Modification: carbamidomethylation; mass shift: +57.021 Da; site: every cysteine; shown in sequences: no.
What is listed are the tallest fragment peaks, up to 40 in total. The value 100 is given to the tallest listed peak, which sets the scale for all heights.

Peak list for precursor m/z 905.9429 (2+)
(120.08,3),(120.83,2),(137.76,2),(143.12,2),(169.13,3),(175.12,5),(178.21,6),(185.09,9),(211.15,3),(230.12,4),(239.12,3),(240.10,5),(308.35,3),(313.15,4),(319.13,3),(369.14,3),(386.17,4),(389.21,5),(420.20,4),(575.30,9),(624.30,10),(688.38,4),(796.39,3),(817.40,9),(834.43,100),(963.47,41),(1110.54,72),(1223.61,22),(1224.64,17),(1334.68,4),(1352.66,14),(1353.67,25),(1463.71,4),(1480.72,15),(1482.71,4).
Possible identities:
#1 TTQQELFEPLGFNMR (99%)
Modified residues: none | Bond coverage: 9 of 14 | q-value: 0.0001 | Residues the ladder does not order: T1-Q3, P9-L10, G11-F12, N13-M14
Matched peaks:
m/z 120.08: F immonium
m/z 175.12: y1
m/z 185.09: b2-18
m/z 211.15: internal-PL
m/z 230.12: internal-TQ
m/z 313.15: b3-18
m/z 386.17: internal-QQE
m/z 420.20: y3
m/z 624.30: y5
m/z 796.39: y13-17^2
m/z 817.40: y7-17
m/z 834.43: y7
m/z 963.47: y8
m/z 1110.54: y9
m/z 1223.61: y10
m/z 1334.68: y11-18
m/z 1352.66: y11
m/z 1463.71: y12-17
m/z 1480.72: y12

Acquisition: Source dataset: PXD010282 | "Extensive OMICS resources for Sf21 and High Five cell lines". Organisms in this study: Spodoptera frugiperda and Trichoplusia ni. Sample conditions: strain: High Five; material: cells; extract: tryptic peptides, high pH reversed-phase prefractionated; method: MaxQuant Andromeda peak list, HCD FTMS. Digested with trypsin. Peaks come from MaxQuant's processed lists, in which most multiply charged fragments are given as 1+.